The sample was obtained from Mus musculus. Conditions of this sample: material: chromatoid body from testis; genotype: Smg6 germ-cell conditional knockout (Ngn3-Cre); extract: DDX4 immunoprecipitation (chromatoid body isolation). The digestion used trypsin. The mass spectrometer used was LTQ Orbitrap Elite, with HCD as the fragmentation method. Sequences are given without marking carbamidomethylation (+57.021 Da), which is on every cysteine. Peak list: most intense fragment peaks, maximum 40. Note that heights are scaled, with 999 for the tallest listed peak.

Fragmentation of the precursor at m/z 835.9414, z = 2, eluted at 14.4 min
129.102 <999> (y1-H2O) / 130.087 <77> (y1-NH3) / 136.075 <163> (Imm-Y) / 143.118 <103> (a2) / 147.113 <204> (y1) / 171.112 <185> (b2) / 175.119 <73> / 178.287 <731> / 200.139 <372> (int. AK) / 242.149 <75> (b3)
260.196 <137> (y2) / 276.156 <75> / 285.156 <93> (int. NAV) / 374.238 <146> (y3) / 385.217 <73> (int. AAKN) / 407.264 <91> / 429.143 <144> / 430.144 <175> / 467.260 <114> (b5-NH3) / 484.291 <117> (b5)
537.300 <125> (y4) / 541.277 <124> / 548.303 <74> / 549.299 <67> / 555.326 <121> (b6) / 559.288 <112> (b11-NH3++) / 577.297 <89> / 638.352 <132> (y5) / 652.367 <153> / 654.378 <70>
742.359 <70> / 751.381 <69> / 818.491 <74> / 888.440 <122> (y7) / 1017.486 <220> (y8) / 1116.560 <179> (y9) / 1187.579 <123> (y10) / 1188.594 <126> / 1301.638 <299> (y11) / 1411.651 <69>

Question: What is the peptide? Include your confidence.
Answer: VAAKNAVESYTYNIK (very high)

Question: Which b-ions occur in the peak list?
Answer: b2, b3, b5 and b6.

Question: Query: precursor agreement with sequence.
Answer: Referenced to the computed m/z of 835.9410, the error is +0.4 ppm.

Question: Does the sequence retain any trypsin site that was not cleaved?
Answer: The peptide has 1, after K4.